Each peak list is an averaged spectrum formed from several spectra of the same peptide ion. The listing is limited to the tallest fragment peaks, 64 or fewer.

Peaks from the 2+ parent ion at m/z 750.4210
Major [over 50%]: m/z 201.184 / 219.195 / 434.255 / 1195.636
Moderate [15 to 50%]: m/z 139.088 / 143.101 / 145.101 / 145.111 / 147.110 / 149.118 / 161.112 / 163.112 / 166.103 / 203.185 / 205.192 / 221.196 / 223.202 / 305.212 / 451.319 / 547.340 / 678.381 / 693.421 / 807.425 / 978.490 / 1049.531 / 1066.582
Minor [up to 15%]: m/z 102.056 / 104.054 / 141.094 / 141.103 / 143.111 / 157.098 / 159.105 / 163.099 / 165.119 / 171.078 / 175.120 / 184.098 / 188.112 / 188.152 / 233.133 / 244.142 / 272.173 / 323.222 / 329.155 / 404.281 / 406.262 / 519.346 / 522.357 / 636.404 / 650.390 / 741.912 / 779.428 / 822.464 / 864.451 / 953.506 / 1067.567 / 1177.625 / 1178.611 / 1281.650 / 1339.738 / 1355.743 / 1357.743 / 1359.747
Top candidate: (itraq8)-ELMEGNAK(itraq8)
Assignment confidence: leaning
Next best: (itraq8)-EIMEGNAK(itraq8), doubtful
Ion assignments for the first candidate: {"434.255": "b1", "547.340": "b2", "451.319": "y1", "678.381": "b3", "305.212": "cleaved tag", "807.425": "b4", "693.421": "y4", "1066.582": "y7", "978.490": "b6", "1049.531": "b7", "522.357": "y2", "953.506": "y6", "1067.567": "y7 isotope", "519.346": "a2", "822.464": "y5", "406.262": "a1", "650.390": "a3", "864.451": "b5", "741.912": "parent-NH3++", "104.054": "immonium M", "636.404": "y3", "102.056": "immonium E", "779.428": "a4"}

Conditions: The sample was prepared from Escherichia coli. How were the ions fragmented? By HCD.